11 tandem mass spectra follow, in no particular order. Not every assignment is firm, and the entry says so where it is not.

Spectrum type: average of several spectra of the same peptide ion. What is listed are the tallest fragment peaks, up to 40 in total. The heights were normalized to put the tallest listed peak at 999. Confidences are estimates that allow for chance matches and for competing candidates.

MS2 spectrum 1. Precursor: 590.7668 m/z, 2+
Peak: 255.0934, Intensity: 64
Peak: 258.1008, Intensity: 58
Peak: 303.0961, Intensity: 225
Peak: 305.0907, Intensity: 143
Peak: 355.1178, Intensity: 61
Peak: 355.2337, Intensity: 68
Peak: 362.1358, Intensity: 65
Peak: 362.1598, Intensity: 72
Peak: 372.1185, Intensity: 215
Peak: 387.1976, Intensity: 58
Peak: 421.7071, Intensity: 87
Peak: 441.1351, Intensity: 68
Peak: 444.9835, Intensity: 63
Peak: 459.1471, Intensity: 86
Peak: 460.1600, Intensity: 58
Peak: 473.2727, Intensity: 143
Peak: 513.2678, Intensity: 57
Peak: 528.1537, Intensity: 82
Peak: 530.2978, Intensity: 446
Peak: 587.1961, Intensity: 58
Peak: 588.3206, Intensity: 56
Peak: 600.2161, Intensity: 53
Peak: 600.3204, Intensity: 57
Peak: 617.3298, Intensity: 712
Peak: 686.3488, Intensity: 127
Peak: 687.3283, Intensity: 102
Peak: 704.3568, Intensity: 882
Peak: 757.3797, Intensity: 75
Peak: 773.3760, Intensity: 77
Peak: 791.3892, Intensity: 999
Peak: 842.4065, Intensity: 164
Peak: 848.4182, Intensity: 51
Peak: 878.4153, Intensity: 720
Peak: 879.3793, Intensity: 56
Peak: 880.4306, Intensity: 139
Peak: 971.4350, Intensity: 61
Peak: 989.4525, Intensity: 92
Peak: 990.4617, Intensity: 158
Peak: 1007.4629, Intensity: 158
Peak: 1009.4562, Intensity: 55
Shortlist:
1. (ac)-MESSSSGGGLAR, confident, 99%
Matched intensity: 74%
Annotated peaks: b2 = 303.0961, a3 = 362.1358, b3-H2O = 372.1185, y9-H2O++ = 387.1976, b4-H2O = 459.1471, y5 = 473.2727, y6-NH3 = 513.2678, y6 = 530.2978, y7 = 617.3298, y8-H2O = 686.3488, y8-NH3 = 687.3283, y8 = 704.3568, y9-H2O = 773.3760, y9 = 791.3892, y10 = 878.4153, y11-H2O = 989.4525, y11 = 1007.4629

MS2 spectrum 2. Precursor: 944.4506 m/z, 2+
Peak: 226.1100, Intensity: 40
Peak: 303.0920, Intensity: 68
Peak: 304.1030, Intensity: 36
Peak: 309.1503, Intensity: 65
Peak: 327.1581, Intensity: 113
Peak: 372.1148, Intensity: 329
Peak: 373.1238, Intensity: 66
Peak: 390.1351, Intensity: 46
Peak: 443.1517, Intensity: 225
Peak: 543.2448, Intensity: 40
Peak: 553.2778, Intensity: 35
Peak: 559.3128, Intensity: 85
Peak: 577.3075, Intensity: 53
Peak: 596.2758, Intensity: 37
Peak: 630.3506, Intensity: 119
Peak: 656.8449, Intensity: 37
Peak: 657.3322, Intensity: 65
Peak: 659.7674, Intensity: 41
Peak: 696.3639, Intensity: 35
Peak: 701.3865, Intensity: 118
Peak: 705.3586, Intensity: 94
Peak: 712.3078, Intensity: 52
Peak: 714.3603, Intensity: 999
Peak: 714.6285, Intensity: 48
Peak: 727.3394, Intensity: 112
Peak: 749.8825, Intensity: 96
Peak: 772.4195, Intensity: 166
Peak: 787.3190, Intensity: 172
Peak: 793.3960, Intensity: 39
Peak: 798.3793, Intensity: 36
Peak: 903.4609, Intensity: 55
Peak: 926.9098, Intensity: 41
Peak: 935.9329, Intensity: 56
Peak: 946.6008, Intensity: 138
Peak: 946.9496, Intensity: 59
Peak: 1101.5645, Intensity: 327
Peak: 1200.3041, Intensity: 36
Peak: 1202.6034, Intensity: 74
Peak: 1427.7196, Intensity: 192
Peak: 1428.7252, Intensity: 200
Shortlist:
1. (ac)-MESAPQTPTMAAAGDVLR, confident, 99%
Matched intensity: 77%
Annotated peaks: internal-PQT-H2O = 309.1503, internal-PQT = 327.1581, b3-H2O = 372.1148, b3-H2O isotope = 373.1238, b4-H2O = 443.1517, y5 = 559.3128, y6 = 630.3506, y7 = 701.3865, y14-H2O++ = 705.3586, y14++ = 714.3603, y15++ = 749.8825, y8 = 772.4195, b7 = 787.3190, y16++ = 793.3960, y9 = 903.4609, prec-NH3++ = 935.9329, y11 = 1101.5645, y12 = 1202.6034, y14 = 1427.7196, y14 isotope = 1428.7252

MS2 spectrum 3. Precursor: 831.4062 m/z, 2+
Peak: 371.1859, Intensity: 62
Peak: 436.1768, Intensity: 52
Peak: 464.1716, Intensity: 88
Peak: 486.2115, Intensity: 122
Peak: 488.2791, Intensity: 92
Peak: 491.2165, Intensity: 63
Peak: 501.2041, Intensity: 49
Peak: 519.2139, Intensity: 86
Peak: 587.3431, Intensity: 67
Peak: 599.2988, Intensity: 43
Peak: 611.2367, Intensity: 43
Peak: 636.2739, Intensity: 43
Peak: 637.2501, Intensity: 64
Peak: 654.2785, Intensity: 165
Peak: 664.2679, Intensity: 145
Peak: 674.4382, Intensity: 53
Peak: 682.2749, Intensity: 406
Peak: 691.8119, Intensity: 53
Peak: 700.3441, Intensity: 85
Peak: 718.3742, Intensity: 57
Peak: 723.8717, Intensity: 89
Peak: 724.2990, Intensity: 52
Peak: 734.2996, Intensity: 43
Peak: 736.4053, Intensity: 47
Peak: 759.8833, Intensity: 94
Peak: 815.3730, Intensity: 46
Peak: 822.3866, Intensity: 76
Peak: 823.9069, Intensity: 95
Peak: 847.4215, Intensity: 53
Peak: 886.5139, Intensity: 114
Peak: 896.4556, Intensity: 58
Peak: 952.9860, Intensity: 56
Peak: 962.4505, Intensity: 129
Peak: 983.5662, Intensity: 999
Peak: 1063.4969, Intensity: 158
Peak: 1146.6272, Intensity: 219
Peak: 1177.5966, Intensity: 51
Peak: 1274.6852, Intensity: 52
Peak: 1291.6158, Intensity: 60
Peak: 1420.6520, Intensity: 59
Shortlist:
1. LQEDLTDEMVELAR, confident, 99%
Matched intensity: 25%
Annotated peaks: b3 = 371.1859, b4 = 486.2115, y4 = 488.2791, y5 = 587.3431, b5 = 599.2988, b6 = 700.3441, y6 = 718.3742, b7 = 815.3730, prec-H2O++ = 822.3866, y7 = 847.4215, y8 = 962.4505, y9 = 1063.4969, y11 = 1291.6158, y12 = 1420.6520

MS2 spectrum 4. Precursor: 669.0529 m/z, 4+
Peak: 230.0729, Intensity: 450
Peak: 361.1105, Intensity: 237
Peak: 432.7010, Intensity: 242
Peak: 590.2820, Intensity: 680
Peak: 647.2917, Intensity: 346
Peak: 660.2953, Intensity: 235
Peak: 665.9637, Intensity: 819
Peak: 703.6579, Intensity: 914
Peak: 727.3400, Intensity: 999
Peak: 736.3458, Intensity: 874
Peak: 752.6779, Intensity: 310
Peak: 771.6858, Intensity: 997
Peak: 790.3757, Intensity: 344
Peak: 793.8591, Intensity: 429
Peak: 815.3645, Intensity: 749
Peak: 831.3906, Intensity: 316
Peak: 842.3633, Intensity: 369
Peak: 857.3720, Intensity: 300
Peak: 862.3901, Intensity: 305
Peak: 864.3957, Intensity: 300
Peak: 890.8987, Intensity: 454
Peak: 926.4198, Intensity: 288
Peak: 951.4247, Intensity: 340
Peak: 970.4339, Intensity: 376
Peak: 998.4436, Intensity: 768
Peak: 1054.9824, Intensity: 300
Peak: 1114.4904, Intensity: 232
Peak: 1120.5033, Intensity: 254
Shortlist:
1. NDMGFLGSAGHDPLFYSHHSNVDR, confident, 99%
Matched intensity: 81%
Annotated peaks: b2 = 230.0729, b3 = 361.1105, y7++ = 432.7010, y5 = 590.2820, y18+++ = 665.9637, y19+++ = 703.6579, y6 = 727.3400, y12++ = 736.3458, y20+++ = 752.6779, y21+++ = 771.6858, y13++ = 793.8591, y22+++ = 815.3645, y14++ = 862.3901, y7 = 864.3957, y15++ = 890.8987, y16++ = 926.4198, y8 = 951.4247, y18++ = 998.4436, y19++ = 1054.9824, y9 = 1114.4904

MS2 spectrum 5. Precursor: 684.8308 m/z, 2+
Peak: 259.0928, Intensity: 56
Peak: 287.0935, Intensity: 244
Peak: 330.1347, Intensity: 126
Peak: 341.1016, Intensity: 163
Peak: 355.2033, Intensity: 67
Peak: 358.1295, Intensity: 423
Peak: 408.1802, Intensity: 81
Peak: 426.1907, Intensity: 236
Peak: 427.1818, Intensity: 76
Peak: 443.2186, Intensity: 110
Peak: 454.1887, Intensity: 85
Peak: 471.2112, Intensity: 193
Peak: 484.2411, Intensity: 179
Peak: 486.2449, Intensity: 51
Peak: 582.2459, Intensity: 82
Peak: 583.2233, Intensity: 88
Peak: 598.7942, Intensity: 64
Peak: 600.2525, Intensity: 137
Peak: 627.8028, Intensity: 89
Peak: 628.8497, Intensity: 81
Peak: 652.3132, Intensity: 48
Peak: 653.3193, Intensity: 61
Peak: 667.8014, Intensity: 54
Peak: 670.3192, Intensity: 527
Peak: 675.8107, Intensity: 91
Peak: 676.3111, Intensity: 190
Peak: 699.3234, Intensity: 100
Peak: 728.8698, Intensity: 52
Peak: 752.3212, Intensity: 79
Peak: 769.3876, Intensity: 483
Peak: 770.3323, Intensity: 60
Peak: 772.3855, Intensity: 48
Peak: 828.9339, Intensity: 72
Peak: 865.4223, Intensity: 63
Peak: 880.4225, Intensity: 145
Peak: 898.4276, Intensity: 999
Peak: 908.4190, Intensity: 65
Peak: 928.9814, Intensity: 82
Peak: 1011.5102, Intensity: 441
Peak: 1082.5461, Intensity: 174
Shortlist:
1. N(deam)GNAIEVWEAHK, leaning, 80%
2. NGN(deam)AIEVWEAHK, doubtful, 20%
Annotated peaks for the first candidate: b3 = 287.0935, a4 = 330.1347, b4-NH3 = 341.1016, y3 = 355.2033, b4 = 358.1295, a5 = 443.2186, b5-NH3 = 454.1887, b5 = 471.2112, y4 = 484.2411, b6-H2O = 582.2459, b6-NH3 = 583.2233, y10++ = 598.7942, b6 = 600.2525, y5-H2O = 652.3132, y5 = 670.3192, prec-H2O++ = 675.8107, prec-NH3++ = 676.3111, b7 = 699.3234, y6 = 769.3876, y7-H2O = 880.4225, y7 = 898.4276, y8 = 1011.5102, y9 = 1082.5461

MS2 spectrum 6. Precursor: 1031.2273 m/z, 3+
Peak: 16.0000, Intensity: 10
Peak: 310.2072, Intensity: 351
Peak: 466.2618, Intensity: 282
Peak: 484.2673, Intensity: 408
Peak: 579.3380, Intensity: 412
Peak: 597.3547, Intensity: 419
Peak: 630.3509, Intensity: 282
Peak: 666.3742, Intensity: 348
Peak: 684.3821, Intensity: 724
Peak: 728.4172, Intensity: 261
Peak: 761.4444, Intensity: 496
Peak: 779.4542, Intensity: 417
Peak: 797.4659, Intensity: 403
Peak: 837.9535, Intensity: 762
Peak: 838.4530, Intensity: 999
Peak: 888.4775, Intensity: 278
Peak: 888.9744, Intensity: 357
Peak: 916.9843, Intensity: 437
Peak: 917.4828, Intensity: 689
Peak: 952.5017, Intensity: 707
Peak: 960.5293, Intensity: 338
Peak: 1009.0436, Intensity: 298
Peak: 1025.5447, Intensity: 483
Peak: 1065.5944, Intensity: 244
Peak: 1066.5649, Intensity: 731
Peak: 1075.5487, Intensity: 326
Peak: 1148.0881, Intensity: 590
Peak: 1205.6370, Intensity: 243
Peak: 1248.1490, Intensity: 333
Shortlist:
1. PLVSSLSLYDIAGTPGVAADVSHINSPALVK, fairly confident, 90%
Matched intensity: 92%
Annotated peaks: b3 = 310.2072, b5-H2O = 466.2618, b5 = 484.2673, b6-H2O = 579.3380, b6 = 597.3547, b7-H2O = 666.3742, b7 = 684.3821, y7 = 728.4172, b8-H2O = 779.4542, b8 = 797.4659, y17++ = 837.9535, y17++ isotope = 838.4530, y18++ = 888.4775, y18++ isotope = 888.9744, y19++ = 916.9843, y19++ isotope = 917.4828, y20++ = 952.5017, b9 = 960.5293, y21++ = 1009.0436, prec-NH3+++ = 1025.5447, y10 = 1065.5944, y22++ = 1066.5649, b10 = 1075.5487, y23++ = 1148.0881, y25++ = 1248.1490

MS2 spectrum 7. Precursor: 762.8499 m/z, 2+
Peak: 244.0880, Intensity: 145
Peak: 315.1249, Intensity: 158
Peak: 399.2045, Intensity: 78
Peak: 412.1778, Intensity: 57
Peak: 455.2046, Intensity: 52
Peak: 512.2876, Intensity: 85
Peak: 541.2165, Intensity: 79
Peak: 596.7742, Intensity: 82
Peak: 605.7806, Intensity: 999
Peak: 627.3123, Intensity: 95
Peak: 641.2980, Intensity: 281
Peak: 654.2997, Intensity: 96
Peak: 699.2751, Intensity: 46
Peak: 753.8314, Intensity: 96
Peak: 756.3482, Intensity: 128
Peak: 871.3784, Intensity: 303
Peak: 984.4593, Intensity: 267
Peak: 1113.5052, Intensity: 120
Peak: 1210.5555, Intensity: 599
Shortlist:
1. N(deam)GAAPEIDEDLHSR, confident, 99%
Matched intensity: 100%
Annotated peaks: b3 = 244.0880, b4 = 315.1249, y3 = 399.2045, b5 = 412.1778, internal-PEID = 455.2046, y4 = 512.2876, b6 = 541.2165, y10-H2O++ = 596.7742, y10++ = 605.7806, y5 = 627.3123, y11++ = 641.2980, b7 = 654.2997, internal-PEIDED = 699.2751, prec-H2O++ = 753.8314, y6 = 756.3482, y7 = 871.3784, y8 = 984.4593, y9 = 1113.5052, y10 = 1210.5555

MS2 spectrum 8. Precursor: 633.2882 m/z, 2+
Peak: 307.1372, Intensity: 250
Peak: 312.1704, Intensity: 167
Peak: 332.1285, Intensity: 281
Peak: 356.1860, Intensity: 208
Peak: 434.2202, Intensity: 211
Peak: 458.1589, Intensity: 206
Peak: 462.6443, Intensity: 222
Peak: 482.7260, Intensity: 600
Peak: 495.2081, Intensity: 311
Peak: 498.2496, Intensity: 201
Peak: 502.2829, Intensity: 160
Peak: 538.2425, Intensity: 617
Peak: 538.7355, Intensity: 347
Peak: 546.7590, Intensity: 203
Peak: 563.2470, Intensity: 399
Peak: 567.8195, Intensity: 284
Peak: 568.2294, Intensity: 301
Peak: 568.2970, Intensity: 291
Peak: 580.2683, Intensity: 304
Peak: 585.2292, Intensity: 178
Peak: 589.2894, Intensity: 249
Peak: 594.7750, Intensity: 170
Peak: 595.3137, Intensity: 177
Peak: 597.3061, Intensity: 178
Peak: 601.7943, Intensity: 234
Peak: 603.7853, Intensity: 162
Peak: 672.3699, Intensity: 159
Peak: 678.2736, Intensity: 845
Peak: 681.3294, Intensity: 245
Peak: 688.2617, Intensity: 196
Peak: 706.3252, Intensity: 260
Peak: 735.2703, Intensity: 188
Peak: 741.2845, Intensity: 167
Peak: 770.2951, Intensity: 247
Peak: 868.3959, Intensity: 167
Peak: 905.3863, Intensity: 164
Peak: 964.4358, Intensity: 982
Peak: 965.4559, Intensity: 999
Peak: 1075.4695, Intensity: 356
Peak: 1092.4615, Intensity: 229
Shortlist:
1. (ac)-MQPDANAPSHR, confident, 99%
Matched intensity: 34%
Annotated peaks: y2 = 312.1704, y9++ = 482.7260, y10-NH3++ = 538.2425, y10-NH3++ isotope = 538.7355, y10++ = 546.7590, b5 = 585.2292, y6 = 681.3294, b7 = 770.2951, y9 = 964.4358, y10-NH3 = 1075.4695, y10 = 1092.4615

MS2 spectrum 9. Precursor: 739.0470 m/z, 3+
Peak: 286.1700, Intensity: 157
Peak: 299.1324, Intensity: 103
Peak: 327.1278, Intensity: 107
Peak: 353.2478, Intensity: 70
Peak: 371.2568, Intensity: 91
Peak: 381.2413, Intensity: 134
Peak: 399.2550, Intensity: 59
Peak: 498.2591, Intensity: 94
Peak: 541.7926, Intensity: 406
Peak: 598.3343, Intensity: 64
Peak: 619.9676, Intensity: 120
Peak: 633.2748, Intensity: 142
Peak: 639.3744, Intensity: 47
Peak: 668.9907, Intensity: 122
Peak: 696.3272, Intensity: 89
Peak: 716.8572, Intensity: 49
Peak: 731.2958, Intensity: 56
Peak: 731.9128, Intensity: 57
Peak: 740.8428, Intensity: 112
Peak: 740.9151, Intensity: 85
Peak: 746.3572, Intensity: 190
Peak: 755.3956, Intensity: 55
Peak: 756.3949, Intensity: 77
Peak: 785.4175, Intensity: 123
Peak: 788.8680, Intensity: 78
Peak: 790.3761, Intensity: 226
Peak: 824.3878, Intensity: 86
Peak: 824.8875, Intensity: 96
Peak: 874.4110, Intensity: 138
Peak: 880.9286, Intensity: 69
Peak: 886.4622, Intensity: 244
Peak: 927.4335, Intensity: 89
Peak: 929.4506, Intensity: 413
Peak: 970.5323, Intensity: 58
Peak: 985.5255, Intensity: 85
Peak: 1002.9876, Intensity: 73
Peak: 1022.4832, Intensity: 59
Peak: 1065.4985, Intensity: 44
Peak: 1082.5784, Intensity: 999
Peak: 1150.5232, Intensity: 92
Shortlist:
1. PLFPIAGQPMVHHPISAC(cam)SR, fairly confident, 90%
Matched intensity: 28%
Annotated peaks: y17+++ = 619.9676, b6 = 639.3744, y18+++ = 668.9907, y12++ = 696.3272, y14++ = 788.8680, y7 = 790.3761, y15++ = 824.3878, y15++ isotope = 824.8875, y16++ = 880.9286, y8 = 927.4335, y17++ = 929.4506, y18++ = 1002.9876

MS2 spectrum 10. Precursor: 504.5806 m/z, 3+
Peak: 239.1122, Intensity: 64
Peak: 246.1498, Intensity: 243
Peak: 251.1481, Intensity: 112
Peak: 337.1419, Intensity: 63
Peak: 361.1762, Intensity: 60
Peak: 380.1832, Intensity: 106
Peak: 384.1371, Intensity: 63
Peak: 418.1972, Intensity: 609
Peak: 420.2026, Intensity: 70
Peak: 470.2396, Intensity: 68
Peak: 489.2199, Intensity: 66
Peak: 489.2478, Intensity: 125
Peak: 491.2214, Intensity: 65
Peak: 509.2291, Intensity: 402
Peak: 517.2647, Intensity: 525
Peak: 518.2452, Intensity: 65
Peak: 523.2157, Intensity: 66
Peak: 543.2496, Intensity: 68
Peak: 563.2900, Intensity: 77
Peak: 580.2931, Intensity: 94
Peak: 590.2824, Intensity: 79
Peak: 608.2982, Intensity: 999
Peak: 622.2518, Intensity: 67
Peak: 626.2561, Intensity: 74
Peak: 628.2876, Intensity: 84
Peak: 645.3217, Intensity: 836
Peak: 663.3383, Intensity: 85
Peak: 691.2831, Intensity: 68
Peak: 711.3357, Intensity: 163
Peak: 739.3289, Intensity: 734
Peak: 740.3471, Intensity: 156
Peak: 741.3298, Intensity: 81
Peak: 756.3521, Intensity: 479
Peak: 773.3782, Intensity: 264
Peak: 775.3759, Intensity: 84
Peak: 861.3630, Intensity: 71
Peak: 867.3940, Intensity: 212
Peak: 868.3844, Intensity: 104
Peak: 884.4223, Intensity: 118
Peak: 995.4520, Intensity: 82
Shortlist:
1. LHEEVMQQVGDAR, confident, 99%
Matched intensity: 81%
Annotated peaks: y2 = 246.1498, b2 = 251.1481, y3 = 361.1762, b3 = 380.1832, y4 = 418.1972, b8-H2O++ = 489.2199, b4-H2O = 491.2214, b4 = 509.2291, y5 = 517.2647, a5 = 580.2931, b5-H2O = 590.2824, b5 = 608.2982, y6-NH3 = 628.2876, y6 = 645.3217, y12-NH3++ = 691.2831, a6 = 711.3357, b6 = 739.3289, y7-NH3 = 756.3521, y7 = 773.3782, b7 = 867.3940, b7 isotope = 868.3844, b8 = 995.4520

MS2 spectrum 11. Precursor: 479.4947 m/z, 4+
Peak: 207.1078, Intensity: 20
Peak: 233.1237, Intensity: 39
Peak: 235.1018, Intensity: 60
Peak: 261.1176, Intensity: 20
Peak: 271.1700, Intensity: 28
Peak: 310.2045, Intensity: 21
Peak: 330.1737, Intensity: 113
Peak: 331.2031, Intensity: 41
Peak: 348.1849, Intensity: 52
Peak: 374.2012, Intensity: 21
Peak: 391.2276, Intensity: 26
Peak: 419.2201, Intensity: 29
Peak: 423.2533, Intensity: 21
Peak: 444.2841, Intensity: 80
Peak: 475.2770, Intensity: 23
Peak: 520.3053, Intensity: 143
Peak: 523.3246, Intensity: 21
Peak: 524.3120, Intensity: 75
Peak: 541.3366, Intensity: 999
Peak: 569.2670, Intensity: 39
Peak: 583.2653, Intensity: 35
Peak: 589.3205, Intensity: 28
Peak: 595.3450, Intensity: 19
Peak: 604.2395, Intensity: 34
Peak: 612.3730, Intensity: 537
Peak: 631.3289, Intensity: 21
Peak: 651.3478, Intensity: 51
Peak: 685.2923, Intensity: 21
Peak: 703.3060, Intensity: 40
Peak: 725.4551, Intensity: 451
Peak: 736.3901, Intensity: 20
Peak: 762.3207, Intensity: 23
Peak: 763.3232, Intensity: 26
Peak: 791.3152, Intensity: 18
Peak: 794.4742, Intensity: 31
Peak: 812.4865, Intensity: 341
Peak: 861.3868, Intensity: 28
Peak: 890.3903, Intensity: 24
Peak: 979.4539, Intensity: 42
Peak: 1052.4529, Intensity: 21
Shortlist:
1. LYVVDHHDWVMPYLK, fairly confident, 90%
Matched intensity: 9%
Annotated peaks: y3 = 423.2533, b4 = 475.2770, y4 = 520.3053, b9++ = 583.2653, y5 = 651.3478, b8 = 979.4539

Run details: Derived from Zea mays. The spectra were recorded with CID fragmentation.